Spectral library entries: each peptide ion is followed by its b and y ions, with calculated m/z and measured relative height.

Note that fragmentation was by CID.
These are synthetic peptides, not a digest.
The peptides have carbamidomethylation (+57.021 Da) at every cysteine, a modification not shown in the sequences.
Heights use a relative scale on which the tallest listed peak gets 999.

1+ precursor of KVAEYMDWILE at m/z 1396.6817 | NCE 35
591.314 Th / 30 b5
722.354 Th / 80 b6
837.381 Th / 280 b7
969.439 Th / 10 y7
1023.460 Th / 310 b8
1136.544 Th / 999 b9
1249.629 Th / 849 b10

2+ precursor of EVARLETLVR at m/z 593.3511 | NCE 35
175.119 Th / 150 y1
229.118 Th / 20 b2
274.187 Th / 30 y2
387.271 Th / 50 y3
400.219 Th / 10 b7++
443.777 Th / 40 y7++
456.257 Th / 110 b4
456.761 Th / 30 b8++
479.296 Th / 140 y8++
488.319 Th / 569 y4
506.295 Th / 10 b9++
528.830 Th / 999 y9++
569.341 Th / 80 b5
617.362 Th / 250 y5
698.383 Th / 390 b6
730.446 Th / 390 y6
799.431 Th / 100 b7
912.515 Th / 240 b8
1011.583 Th / 460 b9

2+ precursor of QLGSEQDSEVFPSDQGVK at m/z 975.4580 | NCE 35
431.261 Th / 70 y4
515.246 Th / 10 b5
546.288 Th / 20 y5
633.320 Th / 30 y6
643.305 Th / 10 b6
730.373 Th / 999 y7
758.332 Th / 30 b7
845.364 Th / 10 b8
854.887 Th / 30 y16++
877.441 Th / 689 y8
911.429 Th / 30 y17++
1073.475 Th / 120 b10
1105.552 Th / 60 y10
1192.584 Th / 150 y11
1220.543 Th / 190 b11
1307.611 Th / 90 y12
1435.670 Th / 50 y13
1519.655 Th / 30 b14
1564.713 Th / 20 y14
1708.766 Th / 40 y16
1803.803 Th / 10 b17

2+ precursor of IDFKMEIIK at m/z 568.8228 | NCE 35
229.118 Th / 30 b2
260.197 Th / 20 y2
373.281 Th / 40 y3
376.187 Th / 10 b3
381.233 Th / 20 y6++
454.767 Th / 999 y7++
502.324 Th / 40 y4
504.282 Th / 10 b4
512.281 Th / 200 y8++
633.364 Th / 230 y5
635.322 Th / 20 b5
761.459 Th / 90 y6
764.365 Th / 30 b6
877.449 Th / 70 b7
908.527 Th / 120 y7
990.533 Th / 90 b8
1023.554 Th / 30 y8

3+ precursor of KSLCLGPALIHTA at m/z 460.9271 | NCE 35
191.103 Th / 20 y2
277.668 Th / 60 y5++
301.670 Th / 40 b5++
328.162 Th / 70 y3
329.218 Th / 50 b3
330.181 Th / 250 b6++
361.713 Th / 999 y7++
378.707 Th / 70 b7++
390.224 Th / 230 y8++
414.226 Th / 290 b8++
441.246 Th / 500 y4
446.766 Th / 40 y9++
470.768 Th / 260 b9++
489.249 Th / 140 b4
526.781 Th / 40 y10++
527.310 Th / 90 b10++
554.330 Th / 340 y5
583.324 Th / 10 y11++
595.839 Th / 150 b11++
602.333 Th / 130 b5
625.367 Th / 120 y6
626.840 Th / 60 y12++
646.363 Th / 100 b12++
659.354 Th / 490 b6
722.420 Th / 270 y7
779.441 Th / 40 y8
827.444 Th / 100 b8

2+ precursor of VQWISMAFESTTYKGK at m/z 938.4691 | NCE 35
332.229 Th / 30 y3
414.214 Th / 270 b3
495.293 Th / 70 y4
527.298 Th / 80 b4
530.769 Th / 20 y9++
566.288 Th / 20 y10++
596.340 Th / 110 y5
614.330 Th / 180 b5
675.324 Th / 80 y12++
697.388 Th / 170 y6
731.866 Th / 60 y13++
745.370 Th / 80 b6
784.420 Th / 400 y7
816.407 Th / 220 b7
824.906 Th / 859 y14++
836.906 Th / 20 b14++
865.416 Th / 270 b15++
888.935 Th / 190 y15++
913.463 Th / 330 y8
963.476 Th / 70 b8
1060.531 Th / 649 y9
1092.518 Th / 90 b9
1131.568 Th / 699 y10
1179.550 Th / 40 b10
1262.609 Th / 340 y11
1280.598 Th / 10 b11
1349.641 Th / 999 y12
1381.646 Th / 20 b12
1462.725 Th / 310 y13
1544.709 Th / 40 b13
1648.804 Th / 260 y14
1729.825 Th / 40 b15

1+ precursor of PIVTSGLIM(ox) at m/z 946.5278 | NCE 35
279.137 Th / 30 y2
310.213 Th / 60 b3
392.221 Th / 20 y3
411.260 Th / 90 b4
449.243 Th / 30 y4
498.292 Th / 60 b5
536.275 Th / 110 y5
555.314 Th / 130 b6
637.323 Th / 200 y6
668.398 Th / 839 b7
736.391 Th / 110 y7
781.482 Th / 999 b8

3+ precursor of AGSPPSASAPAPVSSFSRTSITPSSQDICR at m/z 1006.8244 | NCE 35
568.273 Th / 87 b7
726.342 Th / 87 b9
877.928 Th / 43 y15++
878.437 Th / 43 b19++
894.432 Th / 43 b11
962.436 Th / 87 y8
964.960 Th / 348 y17++
978.495 Th / 87 b21++
1063.484 Th / 130 y9
1147.066 Th / 999 y21++
1182.584 Th / 261 y22++
1226.100 Th / 695 y23++
1261.619 Th / 174 y24++
1305.135 Th / 130 y25++
1353.661 Th / 434 y26++
1402.188 Th / 43 y27++

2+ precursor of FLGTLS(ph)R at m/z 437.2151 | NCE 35
175.119 Th / 30 y1
261.160 Th / 649 b2
318.181 Th / 40 b3
342.117 Th / 40 y2
363.681 Th / 40 y6++
419.229 Th / 130 b4
455.201 Th / 40 y3
532.313 Th / 20 b5
556.249 Th / 40 y4
613.271 Th / 999 y5
726.355 Th / 40 y6

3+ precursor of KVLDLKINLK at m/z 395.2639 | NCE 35
147.113 Th / 20 y1
260.197 Th / 50 y2
364.755 Th / 999 y6++
374.240 Th / 30 y3
456.282 Th / 240 b4
478.811 Th / 40 y8++
487.324 Th / 50 y4
519.340 Th / 20 b9++
528.345 Th / 100 y9++
569.366 Th / 10 b5

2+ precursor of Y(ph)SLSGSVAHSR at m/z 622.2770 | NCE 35
262.151 Th / 210 y2
285.161 Th / 160 y5++
331.069 Th / 160 b2
357.188 Th / 30 y7++
399.210 Th / 460 y3
400.704 Th / 170 y8++
444.153 Th / 70 b3
457.246 Th / 480 y9++
470.247 Th / 729 y4
491.705 Th / 60 b9++
500.762 Th / 140 y10++
531.185 Th / 150 b4
535.221 Th / 30 b10++
569.315 Th / 350 y5
588.207 Th / 50 b5
656.347 Th / 280 y6
675.239 Th / 30 b6
713.369 Th / 829 y7
774.307 Th / 50 b7
800.401 Th / 999 y8
845.344 Th / 50 b8
913.485 Th / 80 y9
982.403 Th / 270 b9
1000.517 Th / 20 y10
1069.435 Th / 60 b10